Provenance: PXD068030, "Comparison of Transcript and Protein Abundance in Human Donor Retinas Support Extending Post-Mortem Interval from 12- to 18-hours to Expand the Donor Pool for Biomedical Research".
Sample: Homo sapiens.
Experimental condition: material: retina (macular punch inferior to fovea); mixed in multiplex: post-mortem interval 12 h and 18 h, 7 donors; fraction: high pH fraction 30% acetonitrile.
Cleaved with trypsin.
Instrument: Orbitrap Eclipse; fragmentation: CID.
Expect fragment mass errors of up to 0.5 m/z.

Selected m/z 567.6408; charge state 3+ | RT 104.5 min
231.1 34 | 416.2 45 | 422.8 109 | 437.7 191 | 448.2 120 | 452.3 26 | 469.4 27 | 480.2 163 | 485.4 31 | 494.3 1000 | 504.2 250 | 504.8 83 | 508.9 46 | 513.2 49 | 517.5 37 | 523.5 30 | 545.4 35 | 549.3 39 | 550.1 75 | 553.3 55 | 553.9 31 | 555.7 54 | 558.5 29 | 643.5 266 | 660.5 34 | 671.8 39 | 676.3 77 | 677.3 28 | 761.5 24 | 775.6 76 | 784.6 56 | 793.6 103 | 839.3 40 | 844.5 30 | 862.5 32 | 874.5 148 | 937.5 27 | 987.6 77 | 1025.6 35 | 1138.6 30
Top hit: [TMTpro]-LELTTYLFGQDP (prob. 0.90)
Molecular formula: C73[13C]7H122N14[15N]2O24 | Monoisotopic mass: 1699.8993 Da | Intensity explained: 33% | Bonds covered: 9 of 11 | Measured neutral mass: 1699.901 Da | Order not fixed by the main ion series: L1-L3
Fragment assignments:
231.1 34 y(2) | 416.2 45 y(4) | 422.8 109 n/a | 437.7 191 n/a | 448.2 120 n/a | 452.3 26 n/a | 469.4 27 n/a | 480.2 163 n/a | 485.4 31 n/a | 494.3 1000 n/a | 504.2 250 b(6)-H2O 2+ | 504.8 83 n/a | 508.9 46 n/a | 513.2 49 b(6) 2+ | 517.5 37 n/a | 523.5 30 n/a | 545.4 35 y(5)-H2O | 549.3 39 n/a | 550.1 75 n/a | 553.3 55 n/a | 553.9 31 n/a | 555.7 54 n/a | 558.5 29 n/a | 643.5 266 b(8) 2+ | 660.5 34 b(3) | 671.8 39 b(9) 2+ | 676.3 77 y(6) | 677.3 28 y(6) iso1 | 761.5 24 b(4) | 775.6 76 n/a | 784.6 56 b(11)-H2O 2+ | 793.6 103 b(11) 2+ | 839.3 40 y(7) | 844.5 30 b(5)-H2O | 862.5 32 b(5) | 874.5 148 n/a | 937.5 27 n/a | 987.6 77 n/a | 1025.6 35 b(6) | 1138.6 30 b(7)